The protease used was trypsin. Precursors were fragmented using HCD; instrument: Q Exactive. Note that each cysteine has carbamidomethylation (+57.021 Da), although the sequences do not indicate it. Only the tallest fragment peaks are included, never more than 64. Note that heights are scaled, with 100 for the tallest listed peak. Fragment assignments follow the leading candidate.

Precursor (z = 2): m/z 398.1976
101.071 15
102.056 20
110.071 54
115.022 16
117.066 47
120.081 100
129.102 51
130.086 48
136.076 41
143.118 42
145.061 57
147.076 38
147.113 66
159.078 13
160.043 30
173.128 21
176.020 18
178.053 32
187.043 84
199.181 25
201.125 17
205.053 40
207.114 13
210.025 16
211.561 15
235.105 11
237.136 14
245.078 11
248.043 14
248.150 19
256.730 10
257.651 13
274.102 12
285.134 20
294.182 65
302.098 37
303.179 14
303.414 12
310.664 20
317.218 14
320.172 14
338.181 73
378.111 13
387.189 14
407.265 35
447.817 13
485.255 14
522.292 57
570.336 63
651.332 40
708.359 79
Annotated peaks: 147.113 is y1; 294.182 is y2; 407.265 is y3; 522.292 is y4; 651.332 is y5; 708.359 is y6; 145.061 is b2; 274.102 is b3; 129.102 is y1-H2O; 130.086 is y1-NH3; 117.066 is a2; 302.098 is internal GED; 102.056 is immonium E; 120.081 is immonium F
Likeliest peptide: SGEDLFK
Conf.: 0.99
PTMs: none; Precursor mass error: -0.5 ppm; Intensity explained: 44%; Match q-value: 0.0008; Neutral mass: 794.381 Da; Order taken from the database: none